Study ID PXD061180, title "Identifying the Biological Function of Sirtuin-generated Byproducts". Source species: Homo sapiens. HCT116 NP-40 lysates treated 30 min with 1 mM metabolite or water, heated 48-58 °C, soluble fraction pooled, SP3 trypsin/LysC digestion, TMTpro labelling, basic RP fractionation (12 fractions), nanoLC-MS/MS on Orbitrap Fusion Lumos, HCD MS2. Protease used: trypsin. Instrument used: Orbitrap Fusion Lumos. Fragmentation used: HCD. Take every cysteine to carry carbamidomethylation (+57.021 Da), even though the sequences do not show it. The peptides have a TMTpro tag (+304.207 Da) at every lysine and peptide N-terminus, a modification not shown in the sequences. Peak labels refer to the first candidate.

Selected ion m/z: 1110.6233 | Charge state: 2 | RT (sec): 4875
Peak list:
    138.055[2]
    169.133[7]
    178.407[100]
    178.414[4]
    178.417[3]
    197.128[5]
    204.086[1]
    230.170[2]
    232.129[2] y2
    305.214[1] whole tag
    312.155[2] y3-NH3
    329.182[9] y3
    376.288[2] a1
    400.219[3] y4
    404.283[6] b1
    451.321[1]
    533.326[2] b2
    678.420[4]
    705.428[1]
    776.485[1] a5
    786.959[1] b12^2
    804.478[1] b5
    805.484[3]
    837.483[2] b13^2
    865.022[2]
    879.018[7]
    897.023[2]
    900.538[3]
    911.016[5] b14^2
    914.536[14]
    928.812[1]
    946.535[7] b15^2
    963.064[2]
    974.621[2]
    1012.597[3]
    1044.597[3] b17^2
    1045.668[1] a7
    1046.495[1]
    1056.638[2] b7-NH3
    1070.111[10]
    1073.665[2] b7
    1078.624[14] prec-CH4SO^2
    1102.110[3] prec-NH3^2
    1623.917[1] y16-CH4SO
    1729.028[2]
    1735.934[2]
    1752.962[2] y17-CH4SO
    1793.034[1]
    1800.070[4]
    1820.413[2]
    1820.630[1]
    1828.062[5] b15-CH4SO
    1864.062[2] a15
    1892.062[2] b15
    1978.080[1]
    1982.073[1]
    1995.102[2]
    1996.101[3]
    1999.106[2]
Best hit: VETGILRPGM[+15.9949]VVTFAPVN
Confidence in the match: medium
Not ruled out: VETGILRP[+15.9949]GMVVTFAPVN (very low)
Protein: Elongation factor 1-alpha 2 (EEF1A2, Q05639)
Residues: 267-284
Taxon: Homo sapiens